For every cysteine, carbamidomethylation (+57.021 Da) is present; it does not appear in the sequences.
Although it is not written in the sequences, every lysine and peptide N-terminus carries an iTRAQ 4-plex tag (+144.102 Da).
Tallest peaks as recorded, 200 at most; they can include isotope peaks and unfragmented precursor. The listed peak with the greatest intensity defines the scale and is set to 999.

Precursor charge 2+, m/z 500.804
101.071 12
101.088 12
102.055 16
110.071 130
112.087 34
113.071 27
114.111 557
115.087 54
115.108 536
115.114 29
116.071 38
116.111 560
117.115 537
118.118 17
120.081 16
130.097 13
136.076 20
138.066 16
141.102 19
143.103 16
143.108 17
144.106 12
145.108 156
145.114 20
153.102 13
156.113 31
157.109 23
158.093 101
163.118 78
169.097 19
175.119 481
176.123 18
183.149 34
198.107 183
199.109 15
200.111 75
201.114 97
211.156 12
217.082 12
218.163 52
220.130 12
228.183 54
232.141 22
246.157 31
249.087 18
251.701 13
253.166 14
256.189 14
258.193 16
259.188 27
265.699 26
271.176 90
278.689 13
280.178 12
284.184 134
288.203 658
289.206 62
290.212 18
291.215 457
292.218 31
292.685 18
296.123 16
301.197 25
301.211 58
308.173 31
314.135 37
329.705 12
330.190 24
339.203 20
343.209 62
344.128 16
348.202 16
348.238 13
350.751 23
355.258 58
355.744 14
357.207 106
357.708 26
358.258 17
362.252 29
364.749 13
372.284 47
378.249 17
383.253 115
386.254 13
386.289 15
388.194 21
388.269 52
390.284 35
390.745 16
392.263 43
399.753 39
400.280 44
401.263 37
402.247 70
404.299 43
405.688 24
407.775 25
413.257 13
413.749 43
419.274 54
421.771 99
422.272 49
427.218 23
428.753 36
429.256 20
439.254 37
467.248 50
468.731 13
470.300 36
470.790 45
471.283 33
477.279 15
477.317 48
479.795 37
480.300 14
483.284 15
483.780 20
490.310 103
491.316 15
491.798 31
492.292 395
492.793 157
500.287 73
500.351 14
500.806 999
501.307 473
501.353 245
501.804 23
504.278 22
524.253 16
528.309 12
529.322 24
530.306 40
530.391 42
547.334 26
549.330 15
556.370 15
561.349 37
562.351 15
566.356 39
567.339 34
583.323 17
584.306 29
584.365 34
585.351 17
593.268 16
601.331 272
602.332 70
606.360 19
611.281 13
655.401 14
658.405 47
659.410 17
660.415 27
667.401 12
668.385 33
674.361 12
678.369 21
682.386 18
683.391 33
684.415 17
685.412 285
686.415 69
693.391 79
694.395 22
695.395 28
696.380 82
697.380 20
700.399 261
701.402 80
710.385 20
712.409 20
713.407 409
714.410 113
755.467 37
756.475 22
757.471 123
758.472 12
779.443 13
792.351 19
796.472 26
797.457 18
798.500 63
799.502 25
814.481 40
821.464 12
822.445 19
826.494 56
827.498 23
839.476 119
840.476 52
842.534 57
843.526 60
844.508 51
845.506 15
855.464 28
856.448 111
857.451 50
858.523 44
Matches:
* RVPSELR (prob. 95%)
Molecular formula: C40[13C]3H77N14[15N]O12
Calculated monoisotopic mass: 999.5947 Da
Source protein: Sperm equatorial segment protein 1 (Spesp1, Q9D5A0)
Order taken from the database: none
Peak identities: imm(E) (102.06), imm(R-NH3) (112.09), tag reporter (114.11), tag reporter (115.11), tag reporter (115.11), tag reporter (116.11), tag reporter (117.12), tag reporter M+1 (118.12), intact tag (145.11), y1-H2O (157.11), y1-NH3 (158.09), y1 (175.12), y1 M+1 (176.12), SE internal (217.08), y2-NH3 (271.18), y2 (288.20), y2 M+1 (289.21), y2 M+2 (290.21), b4++ (292.69), PSE-H2O internal (296.12), b1 (301.21), PSE internal (314.14), b5-H2O++ (348.20), b5++ (357.21), b5++ M+1 (357.71), a2 (372.28), b2-NH3 (383.25), b2 (400.28), b6++ (413.75), PSEL internal (427.22), precursor-H2O++ (491.80), precursor-NH3++ (492.29), precursor-NH3++ M+1 (492.79), precursor++ (500.81), precursor++ M+1 (501.31), precursor++ M+2 (501.80), y4 (504.28), a4 (556.37), b4-H2O (566.36), b4-NH3 (567.34), y5-H2O (583.32), y5-NH3 (584.31), b4 (584.37), y5 (601.33), y5 M+1 (602.33), y6-H2O (682.39), a5 (685.41), a5 M+1 (686.42), b5-H2O (695.40), b5-NH3 (696.38), b5-NH3 M+1 (697.38), y6 (700.40), y6 M+1 (701.40), b5 (713.41), b5 M+1 (714.41), a6 (798.50), a6 M+1 (799.50), b6 (826.49), b6 M+1 (827.50)

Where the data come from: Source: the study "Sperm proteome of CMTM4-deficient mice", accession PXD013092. Sample organism: Mus musculus. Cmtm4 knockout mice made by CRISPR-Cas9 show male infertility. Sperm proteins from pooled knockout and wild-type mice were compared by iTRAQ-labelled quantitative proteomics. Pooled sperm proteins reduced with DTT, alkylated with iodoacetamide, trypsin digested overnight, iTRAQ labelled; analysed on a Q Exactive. Conditions of this sample: material: sperm; itraq mix: Cmtm4 knockout and wild type. Enzyme used for proteolysis: trypsin. Instrument used: Q Exactive.